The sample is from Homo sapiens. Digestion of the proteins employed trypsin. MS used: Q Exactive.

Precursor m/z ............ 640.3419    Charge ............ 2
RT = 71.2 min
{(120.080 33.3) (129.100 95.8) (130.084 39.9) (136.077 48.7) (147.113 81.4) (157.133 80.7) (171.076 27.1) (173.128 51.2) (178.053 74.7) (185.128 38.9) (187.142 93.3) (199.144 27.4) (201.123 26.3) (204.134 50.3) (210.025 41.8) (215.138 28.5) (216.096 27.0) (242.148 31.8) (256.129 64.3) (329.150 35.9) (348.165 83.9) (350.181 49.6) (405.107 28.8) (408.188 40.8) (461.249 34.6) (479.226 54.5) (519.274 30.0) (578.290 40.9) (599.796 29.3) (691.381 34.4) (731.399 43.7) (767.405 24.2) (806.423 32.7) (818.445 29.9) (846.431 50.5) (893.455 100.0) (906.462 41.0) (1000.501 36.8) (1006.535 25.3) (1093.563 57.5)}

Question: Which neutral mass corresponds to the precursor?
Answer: Multiplying (m/z − 1.00728) by 2 gives a neutral mass of 1278.669 Da.

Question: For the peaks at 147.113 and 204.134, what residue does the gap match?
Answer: The observed gap, 57.021, agrees with the residue mass of glycine (G), 57.021.

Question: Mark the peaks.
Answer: y1 (147.113), y2 (204.134), y5 (519.274), y8 (806.423), y9 (893.455), y10 (1006.535), y11 (1093.563), y1-H2O (129.100), y1-NH3 (130.084), b3-H2O (256.129)

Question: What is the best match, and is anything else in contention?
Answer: VSSLSSSLSVEGK
Assignment confidence: confident, 99%